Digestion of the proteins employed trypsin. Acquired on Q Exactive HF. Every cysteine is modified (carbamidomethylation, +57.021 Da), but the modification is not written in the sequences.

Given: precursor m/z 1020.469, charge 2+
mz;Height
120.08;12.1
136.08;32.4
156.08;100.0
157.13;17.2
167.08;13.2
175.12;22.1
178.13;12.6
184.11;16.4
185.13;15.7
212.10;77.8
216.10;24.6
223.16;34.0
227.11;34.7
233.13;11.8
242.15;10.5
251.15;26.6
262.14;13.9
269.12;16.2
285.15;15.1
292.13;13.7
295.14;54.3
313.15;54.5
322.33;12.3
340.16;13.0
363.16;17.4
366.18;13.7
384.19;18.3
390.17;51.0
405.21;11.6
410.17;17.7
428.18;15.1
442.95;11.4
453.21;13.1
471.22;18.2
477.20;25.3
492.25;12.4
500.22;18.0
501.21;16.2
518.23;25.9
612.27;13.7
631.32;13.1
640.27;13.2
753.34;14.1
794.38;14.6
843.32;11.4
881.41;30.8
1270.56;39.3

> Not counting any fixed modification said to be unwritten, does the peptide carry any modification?
No reportable modification.

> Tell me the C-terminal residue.
The residue is histidine (H).

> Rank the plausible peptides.
LADPNTASPYESYLQYAH
Match confidence: very high, 99%

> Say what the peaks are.
136.08: immonium Y, 156.08: y1, 157.13: a2, 185.13: b2, 227.11: y2, 295.14: int PNT-H2O, 313.15: int PNT, 363.16: int QYA, 390.17: y3, 405.21: int YLQ, 428.18: int DPNT, 471.22: int PNTAS, 500.22: y4-H2O, 501.21: y4-NH3, 518.23: y4, 631.32: y5, 753.34: b8-NH3, 794.38: y6, 881.41: y7, 1270.56: y10

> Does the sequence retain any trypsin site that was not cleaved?
None present.